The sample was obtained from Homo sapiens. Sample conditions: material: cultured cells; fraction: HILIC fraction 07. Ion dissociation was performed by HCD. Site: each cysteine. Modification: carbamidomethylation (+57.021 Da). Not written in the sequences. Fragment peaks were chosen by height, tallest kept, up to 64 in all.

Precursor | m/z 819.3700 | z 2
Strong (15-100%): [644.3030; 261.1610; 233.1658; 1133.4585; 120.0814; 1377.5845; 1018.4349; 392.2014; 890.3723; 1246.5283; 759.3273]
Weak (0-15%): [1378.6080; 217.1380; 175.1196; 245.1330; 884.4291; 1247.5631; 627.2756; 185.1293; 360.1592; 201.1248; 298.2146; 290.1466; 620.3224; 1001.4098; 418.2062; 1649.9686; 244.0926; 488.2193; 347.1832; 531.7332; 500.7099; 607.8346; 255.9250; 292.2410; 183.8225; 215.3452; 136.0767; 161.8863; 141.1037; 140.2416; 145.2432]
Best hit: FIMLDQMDPEQDR, probability 99%
Elemental formula: C69H108N18O24S2
Calculated mass: 1636.7225 Da
Share of listed intensity explained: 84%
Backbone bonds with an ion: 10 of 12
From protein: DNA replication licensing factor MCM3 (MCM3, P25205)
Residues: 483-495
Species: Homo sapiens
Observed mass: 1636.725 Da
Residues whose order the peaks leave open: F1-I2, P9-E10
Fragment assignments: Imm-F (120.0814); y(1) (175.1196); internal IM-CO (217.1380); a(2) (233.1658); internal DQ (244.0926); internal IM (245.1330); b(2) (261.1610); y(2) (290.1466); internal MLD (360.1592); b(3) (392.2014); y(3) (418.2062); internal MLDQ (488.2193); y(8)-H2O^2 (500.7099); y(5)-NH3 (627.2756); y(5) (644.3030); y(6) (759.3273); y(7) (890.3723); y(8)-NH3 (1001.4098); y(8) (1018.4349); y(9) (1133.4585); y(11) (1377.5845)